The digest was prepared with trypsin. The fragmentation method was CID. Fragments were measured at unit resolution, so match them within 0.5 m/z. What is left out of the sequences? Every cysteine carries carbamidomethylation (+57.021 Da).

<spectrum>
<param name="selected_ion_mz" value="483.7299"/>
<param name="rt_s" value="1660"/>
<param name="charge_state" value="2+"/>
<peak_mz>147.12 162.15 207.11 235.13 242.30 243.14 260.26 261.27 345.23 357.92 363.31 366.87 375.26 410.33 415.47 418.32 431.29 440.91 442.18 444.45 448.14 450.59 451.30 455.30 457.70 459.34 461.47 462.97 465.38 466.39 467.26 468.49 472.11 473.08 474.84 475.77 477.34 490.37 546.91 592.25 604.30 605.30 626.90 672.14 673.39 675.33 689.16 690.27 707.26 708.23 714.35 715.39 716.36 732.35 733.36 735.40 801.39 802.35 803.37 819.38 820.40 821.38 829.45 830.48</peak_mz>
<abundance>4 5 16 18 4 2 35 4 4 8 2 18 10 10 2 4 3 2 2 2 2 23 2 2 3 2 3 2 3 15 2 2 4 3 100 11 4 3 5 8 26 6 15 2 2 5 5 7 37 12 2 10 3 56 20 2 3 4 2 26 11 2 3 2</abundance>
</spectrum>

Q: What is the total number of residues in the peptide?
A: Number of residues: 8.

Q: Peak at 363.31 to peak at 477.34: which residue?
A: Between the peaks lies a gap of 114.03, matching asparagine (N), for which the residue mass is 114.04.

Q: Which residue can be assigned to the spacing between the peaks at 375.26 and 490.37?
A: Gap: 115.11 | Match: aspartate (D) | Residue mass: 115.03

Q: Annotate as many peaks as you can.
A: y1 (147.12), y2 (260.26), y3 (375.26), y4 (490.37), y5 (604.30), y6 (732.35), y6++ (366.87), y7 (819.38), y7++ (410.33), b2 (235.13), b3 (363.31), b4 (477.34), b5 (592.25), b6 (707.26), b7 (820.40), y2-H2O (242.30), y6-H2O (714.35), y6-NH3 (715.39), y6-H2O++ (357.92), y7-H2O (801.39), b3-H2O (345.23), b6-NH3 (690.27), a2 (207.11), precursor-H2O++ (474.84), y5 M+1 (605.30), b6 M+1 (708.23), y6-NH3 M+1 (716.36), y6 M+1 (733.36), b7 M+1 (821.38)

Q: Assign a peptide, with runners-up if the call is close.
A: FSQNDDLK (99%)

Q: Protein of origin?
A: NADAR domain-containing protein (A0A8W8JEP3), residues 432 to 439; it is shared, with other genes numbering 3.